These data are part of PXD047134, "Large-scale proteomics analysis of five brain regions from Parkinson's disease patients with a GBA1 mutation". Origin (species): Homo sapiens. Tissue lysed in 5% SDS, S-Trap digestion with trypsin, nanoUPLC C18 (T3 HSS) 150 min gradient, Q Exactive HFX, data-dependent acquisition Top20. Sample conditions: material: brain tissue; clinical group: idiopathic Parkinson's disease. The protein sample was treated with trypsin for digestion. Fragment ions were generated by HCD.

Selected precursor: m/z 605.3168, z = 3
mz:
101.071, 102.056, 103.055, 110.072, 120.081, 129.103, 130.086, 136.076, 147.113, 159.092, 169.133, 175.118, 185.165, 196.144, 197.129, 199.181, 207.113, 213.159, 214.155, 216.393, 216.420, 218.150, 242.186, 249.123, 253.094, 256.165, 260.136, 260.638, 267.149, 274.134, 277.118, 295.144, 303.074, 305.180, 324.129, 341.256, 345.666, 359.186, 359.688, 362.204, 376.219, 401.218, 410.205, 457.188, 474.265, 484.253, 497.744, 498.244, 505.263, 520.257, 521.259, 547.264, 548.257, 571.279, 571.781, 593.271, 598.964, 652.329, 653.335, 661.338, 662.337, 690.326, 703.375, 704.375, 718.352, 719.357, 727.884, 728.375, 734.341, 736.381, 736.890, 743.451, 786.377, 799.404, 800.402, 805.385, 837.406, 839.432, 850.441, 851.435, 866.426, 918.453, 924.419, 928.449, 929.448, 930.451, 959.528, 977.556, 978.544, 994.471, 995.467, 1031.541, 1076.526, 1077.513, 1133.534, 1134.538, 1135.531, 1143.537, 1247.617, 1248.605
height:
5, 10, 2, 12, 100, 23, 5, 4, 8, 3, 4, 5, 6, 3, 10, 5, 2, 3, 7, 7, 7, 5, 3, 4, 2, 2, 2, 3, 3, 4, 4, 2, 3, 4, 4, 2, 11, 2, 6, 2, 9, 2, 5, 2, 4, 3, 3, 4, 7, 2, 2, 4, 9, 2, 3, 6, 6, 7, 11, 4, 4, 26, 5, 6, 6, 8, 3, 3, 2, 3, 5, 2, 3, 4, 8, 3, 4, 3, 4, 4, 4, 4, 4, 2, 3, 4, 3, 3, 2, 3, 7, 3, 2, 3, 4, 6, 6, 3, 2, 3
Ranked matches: {"KLPVGFTFSFPCQQSK": 0.99}
PTMs: none; Molecular formula: C85H128N20O22S; Calculated monoisotopic mass: 1812.9233 Da; Bonds covered: 8 of 15; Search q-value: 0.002; Protein: Hexokinase-1 (HK1, P19367); Precursor neutral mass: 1812.929 Da; Residues whose order the peaks leave open: K1-L2, P3-T7, C12-Q13, Q14-S15
What each peak is:
y1 +K: 147.113
y3 +QS: 362.204
y5 +CQ: 593.271
y6 +P: 690.326
y6++: 345.666
y7 +F: 837.406
y8 +S: 924.419
b2 +KL: 242.186
b7: 743.451
b9 +FS: 977.556
y1-H2O: 129.103
y1-NH3: 130.086
b9-H2O: 959.528
b13-NH3++: 718.352
PVGF internal: 401.218
PCQQ internal: 457.188
immonium Q: 101.071
immonium F: 120.081